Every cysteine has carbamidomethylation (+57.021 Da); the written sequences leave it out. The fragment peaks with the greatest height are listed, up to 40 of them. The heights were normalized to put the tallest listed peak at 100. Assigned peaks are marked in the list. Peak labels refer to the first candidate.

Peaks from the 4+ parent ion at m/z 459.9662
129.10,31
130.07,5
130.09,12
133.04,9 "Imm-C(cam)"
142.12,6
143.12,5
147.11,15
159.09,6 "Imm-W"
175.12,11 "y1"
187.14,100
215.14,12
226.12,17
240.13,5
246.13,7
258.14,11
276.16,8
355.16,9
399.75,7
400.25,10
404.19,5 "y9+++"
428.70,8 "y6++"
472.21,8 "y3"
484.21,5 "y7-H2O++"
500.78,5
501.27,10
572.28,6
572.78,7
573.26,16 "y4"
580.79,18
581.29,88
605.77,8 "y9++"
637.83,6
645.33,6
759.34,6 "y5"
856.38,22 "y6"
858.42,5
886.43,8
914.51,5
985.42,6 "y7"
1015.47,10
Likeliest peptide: ADKPSQPQEPWTCHR (0.99)
Chemical formula: C78H117N25O25S
Mass error: -0.9 ppm
Explained intensity: 20%
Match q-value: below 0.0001
Protein match: Protein wntless (NEMVEDRAFT_v1g100430, A7S129)
Protein's organism: Nematostella vectensis
Neutral mass: 1835.836 Da
Order not fixed by the main ion series: A1-Q6, P7-Q8, C13-H14

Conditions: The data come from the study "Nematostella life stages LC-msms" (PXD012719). The biological material was derived from Nematostella vectensis. Proteolytic enzyme: trypsin. MS/MS on Q Exactive, fragmentation by HCD.